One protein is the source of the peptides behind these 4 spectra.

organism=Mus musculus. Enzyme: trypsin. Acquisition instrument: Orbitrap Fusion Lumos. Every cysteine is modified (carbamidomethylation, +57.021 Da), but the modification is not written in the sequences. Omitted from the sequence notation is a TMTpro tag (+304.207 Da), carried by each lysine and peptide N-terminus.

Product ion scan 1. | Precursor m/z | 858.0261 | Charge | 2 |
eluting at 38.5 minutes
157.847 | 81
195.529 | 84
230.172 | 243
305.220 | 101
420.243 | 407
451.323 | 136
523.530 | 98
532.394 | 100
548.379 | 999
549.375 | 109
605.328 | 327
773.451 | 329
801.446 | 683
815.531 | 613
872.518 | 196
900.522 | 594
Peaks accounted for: 451.323: y1, 548.379: y2, 815.531: y5, 420.243: b1, 605.328: b3, 801.446: b5, 900.522: b6, 773.451: a5, 872.518: a6
Proposed peptide: DQGPVVPGLPK - secure

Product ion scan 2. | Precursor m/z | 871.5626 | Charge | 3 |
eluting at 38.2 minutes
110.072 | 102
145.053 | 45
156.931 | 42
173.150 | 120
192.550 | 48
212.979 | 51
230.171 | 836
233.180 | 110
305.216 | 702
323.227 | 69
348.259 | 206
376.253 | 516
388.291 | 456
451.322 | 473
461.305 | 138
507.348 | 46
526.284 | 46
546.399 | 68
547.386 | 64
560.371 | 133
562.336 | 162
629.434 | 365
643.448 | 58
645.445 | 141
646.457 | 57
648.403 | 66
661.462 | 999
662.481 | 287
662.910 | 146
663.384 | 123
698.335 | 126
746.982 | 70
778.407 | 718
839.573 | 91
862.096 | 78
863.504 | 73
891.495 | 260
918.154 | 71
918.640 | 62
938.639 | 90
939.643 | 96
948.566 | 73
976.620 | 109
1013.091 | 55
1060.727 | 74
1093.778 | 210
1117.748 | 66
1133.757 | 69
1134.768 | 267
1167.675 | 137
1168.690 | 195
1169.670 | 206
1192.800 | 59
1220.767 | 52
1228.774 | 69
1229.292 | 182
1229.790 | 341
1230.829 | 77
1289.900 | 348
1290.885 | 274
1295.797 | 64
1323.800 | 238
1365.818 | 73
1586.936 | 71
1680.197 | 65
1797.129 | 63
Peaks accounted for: 451.322: y1, 661.462: y3, 1093.778: y4, 547.386: y4^2, 1289.900: y6, 645.445: y6^2, 918.154: y8^2, 376.253: b1, 562.336: b2, 663.384: b3, 778.407: b4, 891.495: b5, 1323.800: b6, 976.620: b9^2, 546.399: y2-H2O, 643.448: y3-H2O, 348.259: a1, 863.504: a5, 1295.797: a6, 629.434: internal-KPV, 839.573: internal-PVKPI, 305.216: whole tag
Proposed peptide: AWTDIKPVKPIK - secure

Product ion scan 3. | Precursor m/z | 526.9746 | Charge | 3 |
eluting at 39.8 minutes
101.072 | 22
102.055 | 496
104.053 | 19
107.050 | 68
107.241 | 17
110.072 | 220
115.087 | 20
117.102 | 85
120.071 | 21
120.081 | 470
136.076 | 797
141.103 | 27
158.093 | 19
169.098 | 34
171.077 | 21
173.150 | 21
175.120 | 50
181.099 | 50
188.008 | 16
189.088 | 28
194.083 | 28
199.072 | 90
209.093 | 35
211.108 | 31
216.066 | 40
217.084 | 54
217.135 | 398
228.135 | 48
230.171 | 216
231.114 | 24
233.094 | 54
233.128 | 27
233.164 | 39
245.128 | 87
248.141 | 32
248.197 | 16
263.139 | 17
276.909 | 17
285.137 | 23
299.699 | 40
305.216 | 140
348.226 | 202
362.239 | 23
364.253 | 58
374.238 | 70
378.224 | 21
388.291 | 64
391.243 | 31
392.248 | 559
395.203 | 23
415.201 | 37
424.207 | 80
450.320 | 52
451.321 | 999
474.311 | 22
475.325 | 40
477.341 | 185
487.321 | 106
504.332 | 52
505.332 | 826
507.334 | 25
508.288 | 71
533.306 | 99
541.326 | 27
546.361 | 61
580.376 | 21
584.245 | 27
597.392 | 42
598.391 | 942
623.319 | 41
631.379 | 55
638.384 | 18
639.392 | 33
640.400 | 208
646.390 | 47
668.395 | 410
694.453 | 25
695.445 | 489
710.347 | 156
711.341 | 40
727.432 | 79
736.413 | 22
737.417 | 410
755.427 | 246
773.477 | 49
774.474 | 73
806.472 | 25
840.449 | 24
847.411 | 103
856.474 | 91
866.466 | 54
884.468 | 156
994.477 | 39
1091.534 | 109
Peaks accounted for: 451.321: y1, 598.391: y2, 299.699: y2^2, 695.445: y3, 348.226: y3^2, 392.248: b1, 505.332: b2, 668.395: b3, 755.427: b4, 884.468: b5, 580.376: y2-H2O, 806.472: y4-H2O, 487.321: b2-H2O, 737.417: b4-H2O, 866.466: b5-H2O, 364.253: a1, 477.341: a2, 640.400: a3, 727.432: a4, 856.474: a5, 189.088: internal-SE-CO, 199.072: internal-SE-H2O, 217.084: internal-SE, 217.135: internal-PF-CO, 245.128: internal-PF, 102.055: imm(E), 120.081: imm(F), 136.076: imm(Y), 305.216: whole tag
Proposed peptide: SLYSEPFK - secure

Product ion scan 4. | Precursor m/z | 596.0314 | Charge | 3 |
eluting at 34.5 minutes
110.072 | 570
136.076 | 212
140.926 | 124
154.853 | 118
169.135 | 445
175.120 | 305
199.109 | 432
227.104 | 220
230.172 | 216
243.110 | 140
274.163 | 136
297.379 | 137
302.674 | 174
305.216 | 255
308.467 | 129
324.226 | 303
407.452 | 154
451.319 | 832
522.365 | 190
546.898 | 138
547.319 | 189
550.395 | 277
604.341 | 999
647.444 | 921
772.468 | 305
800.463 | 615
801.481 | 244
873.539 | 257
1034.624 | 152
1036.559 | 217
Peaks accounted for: 451.319: y1, 550.395: y2, 647.444: y3, 324.226: y3^2, 873.539: y5, 547.319: b2, 604.341: b3, 800.463: b5, 772.468: a5, 199.109: internal-PE-CO, 227.104: internal-PE, 305.216: whole tag
Proposed peptide: NQGPVIPEPVK - secure

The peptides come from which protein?
Microtubule-associated protein 6 (Map6, Q7TSJ2).

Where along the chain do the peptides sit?
AWTDIKPVKPIK (436-447), SLYSEPFK (491-498), DQGPVVPGLPK (608-618), NQGPVIPEPVK (797-807).

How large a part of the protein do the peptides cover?
42 out of 906 residues (5%).